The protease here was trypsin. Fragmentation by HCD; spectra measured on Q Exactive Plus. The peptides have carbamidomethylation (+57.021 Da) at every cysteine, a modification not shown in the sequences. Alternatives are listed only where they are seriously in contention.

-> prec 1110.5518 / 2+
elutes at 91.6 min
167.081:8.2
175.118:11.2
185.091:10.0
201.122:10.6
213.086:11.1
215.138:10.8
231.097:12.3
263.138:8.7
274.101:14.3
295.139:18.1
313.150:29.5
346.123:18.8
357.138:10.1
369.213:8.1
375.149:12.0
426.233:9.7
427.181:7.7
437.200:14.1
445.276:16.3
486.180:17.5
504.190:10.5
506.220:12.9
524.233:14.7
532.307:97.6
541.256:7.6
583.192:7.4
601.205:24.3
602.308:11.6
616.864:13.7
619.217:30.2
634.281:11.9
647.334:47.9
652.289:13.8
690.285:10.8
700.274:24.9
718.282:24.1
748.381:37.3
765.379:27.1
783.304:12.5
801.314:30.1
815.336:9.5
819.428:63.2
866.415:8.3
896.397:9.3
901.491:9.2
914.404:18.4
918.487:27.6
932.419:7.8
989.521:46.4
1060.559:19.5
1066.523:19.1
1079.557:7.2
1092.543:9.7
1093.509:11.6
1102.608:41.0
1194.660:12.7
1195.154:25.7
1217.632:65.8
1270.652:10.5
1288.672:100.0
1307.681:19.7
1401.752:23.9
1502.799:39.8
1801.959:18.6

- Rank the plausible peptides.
  1) SGETEDVTIADLAVATN[+0.9840]SGQIK (99%)

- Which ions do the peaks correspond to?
  201.122 int. VT, 213.086 int. ET-H2O, 215.138 int. TI, 231.097 int. ET, 274.101 b3, 346.123 int. TED, 357.138 b4-H2O, 375.149 b4, 445.276 y4, 486.180 b5-H2O, 504.190 b5, 532.307 y5, 601.205 b6-H2O, 619.217 b6, 647.334 y6, 700.274 b7-H2O, 718.282 b7, 748.381 y7, 914.404 b9-H2O, 918.487 y9, 932.419 b9, 989.521 y10, 1102.608 y11, 1217.632 y12, 1270.652 y13-H2O, 1288.672 y13, 1401.752 y14, 1502.799 y15

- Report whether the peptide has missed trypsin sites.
  Count: 0.

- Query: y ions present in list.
  y4, y5, y6, y7, y9, y10, y11, y12, y13, y14 and y15.

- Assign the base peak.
  m/z 1288.672 is labelled y13, which refers to the last 13 residues (ADLAVATNSGQIK), charge 1+.